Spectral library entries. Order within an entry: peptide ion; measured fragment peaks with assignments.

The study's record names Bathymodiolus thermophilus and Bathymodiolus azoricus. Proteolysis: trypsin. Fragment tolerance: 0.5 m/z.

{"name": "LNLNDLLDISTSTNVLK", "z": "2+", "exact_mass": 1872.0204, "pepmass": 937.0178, "mz": [359.44, 438.53, 456.34, 508.27, 536.34, 552.54, 553.39, 570.40, 574.50, 621.43, 637.56, 649.44, 661.52, 662.59, 665.61, 666.44, 683.46, 684.43, 761.92, 762.54, 763.60, 778.64, 779.57, 780.53, 796.61, 823.72, 831.52, 849.52, 850.52, 866.64, 876.58, 883.48, 893.49, 894.52, 911.55, 912.51, 918.81, 919.74, 962.60, 963.67, 990.49, 1006.55, 1007.45, 1008.60, 1024.62, 1025.53, 1059.84, 1076.65, 1077.63, 1078.59, 1093.61, 1094.59, 1190.69, 1191.62, 1303.82, 1304.89, 1418.79, 1419.81, 1532.92, 1579.04, 1613.96, 1614.93, 1646.16, 1727.08], "i": [48, 43, 44, 42, 46, 53, 74, 61, 84, 54, 46, 51, 127, 53, 64, 89, 61, 47, 74, 255, 97, 41, 217, 80, 180, 134, 42, 999, 232, 42, 38, 40, 60, 130, 205, 73, 120, 127, 319, 126, 86, 62, 233, 38, 281, 102, 41, 66, 828, 295, 51, 42, 450, 140, 106, 59, 130, 57, 151, 41, 64, 51, 39, 54], "annotation": ["y3", "", "y4-NH3", "", "", "", "b5-NH3", "b5", "y5", "", "", "", "y6", "y6 isotope", "", "b6-NH3", "b6", "", "", "y7", "y7 isotope", "b7-H2O", "b7-NH3", "b7-NH3 isotope", "b7", "y15++", "y8-H2O", "y8", "y8 isotope", "", "", "a8", "b8-H2O", "b8-NH3", "b8", "b8 isotope", "", "", "y9", "y9 isotope", "", "b9-H2O", "", "", "b9", "b9 isotope", "", "", "y10", "y10 isotope", "b10-H2O", "", "y11", "y11 isotope", "y12", "y12 isotope", "y13", "y13 isotope", "y14", "", "b15", "b15 isotope", "", "b16"]}
Probability correct: 0.85
Runners-up: LNLNDLLDISSTTNVLK - 0.10

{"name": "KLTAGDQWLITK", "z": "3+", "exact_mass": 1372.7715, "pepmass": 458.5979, "mz": [161.10, 189.15, 199.15, 227.22, 242.21, 248.25, 260.37, 302.36, 331.12, 343.53, 345.40, 358.03, 361.34, 362.43, 364.73, 373.45, 395.02, 401.24, 415.34, 419.62, 427.60, 428.56, 429.38, 430.37, 436.69, 440.23, 441.39, 442.36, 443.84, 447.23, 449.26, 449.94, 450.76, 451.37, 452.04, 474.39, 475.29, 480.84, 486.39, 493.38, 498.62, 499.50, 507.49, 540.35, 543.33, 544.43, 554.78, 573.19, 573.99, 586.38, 603.41, 605.68, 614.60, 630.47, 656.56, 657.59, 660.52, 661.38, 714.42, 727.52, 728.59, 745.40, 885.47, 900.55], "i": [121, 116, 75, 69, 171, 185, 101, 77, 93, 172, 144, 165, 461, 120, 83, 189, 146, 74, 91, 69, 404, 75, 72, 148, 198, 215, 382, 175, 106, 479, 999, 562, 252, 70, 93, 339, 80, 69, 125, 92, 70, 86, 425, 93, 250, 124, 87, 296, 88, 245, 82, 133, 150, 79, 170, 79, 372, 143, 72, 575, 258, 146, 95, 114], "annotation": ["", "", "", "", "b2", "y2", "", "", "", "", "", "b7++", "y3", "y3 isotope", "", "", "y6++", "", "", "", "", "", "", "", "", "", "", "", "", "", "", "", "", "", "", "y4", "y4 isotope", "y8++", "", "", "", "", "b9++", "", "", "", "", "", "", "b6", "", "", "b11++ or y11-H2O++", "", "", "", "y5", "y5 isotope", "b7", "", "", "", "", "b8"]}
Probability correct: 0.99

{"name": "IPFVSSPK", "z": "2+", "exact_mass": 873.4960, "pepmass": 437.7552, "mz": [183.17, 211.16, 217.19, 245.27, 246.24, 332.89, 344.32, 358.29, 381.45, 382.34, 412.31, 418.31, 419.61, 420.36, 428.49, 429.29, 444.37, 517.28, 518.35, 610.42, 630.66, 664.38, 665.42, 709.48, 761.43, 762.47], "i": [32, 52, 13, 19, 12, 54, 14, 14, 999, 12, 11, 53, 30, 13, 43, 40, 16, 42, 13, 10, 13, 195, 60, 12, 161, 61], "annotation": ["a2", "b2", "", "", "", "y6++", "", "", "y7++", "", "", "y4", "", "", "", "", "", "y5", "y5 isotope", "", "", "y6", "y6 isotope", "", "y7", "y7 isotope"]}
Probability correct: 0.99